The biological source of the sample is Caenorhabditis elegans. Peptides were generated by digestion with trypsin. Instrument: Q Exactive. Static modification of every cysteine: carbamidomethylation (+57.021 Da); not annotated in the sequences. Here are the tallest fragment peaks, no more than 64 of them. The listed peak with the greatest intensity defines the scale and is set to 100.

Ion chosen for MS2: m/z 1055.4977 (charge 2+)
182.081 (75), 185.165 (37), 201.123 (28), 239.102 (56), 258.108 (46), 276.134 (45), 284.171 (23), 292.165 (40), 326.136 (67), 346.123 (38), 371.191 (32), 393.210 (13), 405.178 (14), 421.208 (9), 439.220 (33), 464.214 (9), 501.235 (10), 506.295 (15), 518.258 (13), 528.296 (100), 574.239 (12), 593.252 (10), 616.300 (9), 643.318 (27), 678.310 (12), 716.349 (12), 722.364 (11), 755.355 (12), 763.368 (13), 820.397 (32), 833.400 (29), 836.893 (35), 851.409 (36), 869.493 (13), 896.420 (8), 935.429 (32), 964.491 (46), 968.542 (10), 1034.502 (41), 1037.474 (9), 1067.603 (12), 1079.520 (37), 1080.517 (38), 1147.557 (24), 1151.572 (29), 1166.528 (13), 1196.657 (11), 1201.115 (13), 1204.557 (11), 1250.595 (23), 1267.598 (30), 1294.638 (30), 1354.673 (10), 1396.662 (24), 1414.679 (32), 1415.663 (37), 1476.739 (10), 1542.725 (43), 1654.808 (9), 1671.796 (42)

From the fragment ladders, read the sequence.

Precursor m/z 1055.4977, charge 2+, neutral mass 2108.981 Da.

y fragments, read from the C-terminus, starting with one water and one proton (19.018):
y1 182.081: +163.063 = Y
y2 239.102: +57.021 = G
y3 326.136: +87.034 = S
y4 439.220: +113.084 = L/I
What remains between the final y ion and the whole peptide (MH+)? 1670.77 = a stretch that the mass alone does not identify

b ladder, read from the N-terminal end, beginning with a proton (1.007):
b2 292.165: +291.158 = tentatively K + Y, order unknown
b3 393.210: +101.045 = T
b4 506.295: +113.085 = L/I
b6 722.364: +216.069 = tentatively D + T, or E + S, order unknown
b7 851.409: +129.045 = E
b8 964.491: +113.082 = L/I
b9 1079.520: +115.029 = D
b11 1267.598: +188.078 = tentatively G + M, or S + T, order unknown
b12 1414.679: +147.081 = F
b13 1542.725: +128.046 = Q

Between the cleavages of b 1542.725 and y 439.220, by the precursor mass: 129.05 = E

Combined: [gap 291.158]TL[gap 216.069]ELD[gap 188.078]FQELSGY. These steps give only the mass of each gap. Any L could be I.

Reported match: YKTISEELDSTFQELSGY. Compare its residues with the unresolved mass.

YK weighs 291.158, for the gap of 291.158.
SE weighs 216.075, for the gap of 216.069.
ST weighs 188.080, for the gap of 188.078.
Its calculated mass is 2108.979 Da, and the precursor gives 2108.981.

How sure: very high, 99%
Ion assignments: y1 (182.08) | y2 (239.10) | y3 (326.14) | y4 (439.22) | b2 (292.17) | b3 (393.21) | b4 (506.30) | b6 (722.36) | b7 (851.41) | b8 (964.49) | b9 (1079.52) | b11 (1267.60) | b12 (1414.68) | b13 (1542.73) | b14 (1671.80) | y4-18 (421.21) | y6-18 (678.31) | b7-18 (833.40) | b11-17 (1250.60) | b12-18 (1396.66) | b13-17^2+ (763.37) | internal IS (201.12) | internal QE (258.11) | internal FQ (276.13) | internal SEE (346.12) | internal QEL (371.19) | internal FQE (405.18) | internal STFQ (464.21) | internal FQEL (518.26) | b9 13C (1080.52)